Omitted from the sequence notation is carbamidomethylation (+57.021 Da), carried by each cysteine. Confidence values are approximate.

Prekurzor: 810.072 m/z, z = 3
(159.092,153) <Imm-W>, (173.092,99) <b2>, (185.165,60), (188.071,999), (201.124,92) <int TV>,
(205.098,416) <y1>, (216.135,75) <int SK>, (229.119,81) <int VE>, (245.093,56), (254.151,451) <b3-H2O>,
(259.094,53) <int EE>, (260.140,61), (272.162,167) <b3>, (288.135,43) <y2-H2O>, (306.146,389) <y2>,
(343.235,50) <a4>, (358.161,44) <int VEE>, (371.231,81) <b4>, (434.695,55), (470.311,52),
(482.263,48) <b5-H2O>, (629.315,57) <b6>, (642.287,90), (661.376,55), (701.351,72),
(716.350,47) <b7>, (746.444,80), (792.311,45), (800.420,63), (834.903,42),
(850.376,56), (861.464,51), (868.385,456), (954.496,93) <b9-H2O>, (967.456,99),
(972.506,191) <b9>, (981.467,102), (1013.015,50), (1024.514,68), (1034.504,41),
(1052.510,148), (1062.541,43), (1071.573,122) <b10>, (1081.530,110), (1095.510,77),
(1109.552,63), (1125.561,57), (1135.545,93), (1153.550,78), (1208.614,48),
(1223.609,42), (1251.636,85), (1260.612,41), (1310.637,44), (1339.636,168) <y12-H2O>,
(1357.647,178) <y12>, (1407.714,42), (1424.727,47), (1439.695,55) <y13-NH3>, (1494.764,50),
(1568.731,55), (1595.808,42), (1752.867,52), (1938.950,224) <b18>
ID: ATVVEESKQVPEGREPSDLATW (prob. 0.90)
Modified residues: none; Elemental formula: C105H166N28O38; Matched intensity: 47%; Bonds covered: 10 of 21; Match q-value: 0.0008; Organism: Caenorhabditis elegans; Neutral mass: 2427.194 Da; Cleavage: one end was not made by the enzyme; Order taken from the database: A1-T2, K8-Q9, P11-D18, L19-A20

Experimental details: Taxon: Caenorhabditis elegans. Experimental condition: strain: syp-4::ha(ie29); gfp::cosa-1(meIs8); genotype: HA-tagged SYP-4, GFP-tagged COSA-1; material: meiotic nuclei from germline; time: young adult (48 hours after L1); medium: peptone-enriched nematode growth medium with E. coli OP50; treatment: bait: anti-HA antibody (SYP-4::HA); extract: anti-HA immunoprecipitation, in-gel digestion. Proteolysis was carried out with chymotrypsin.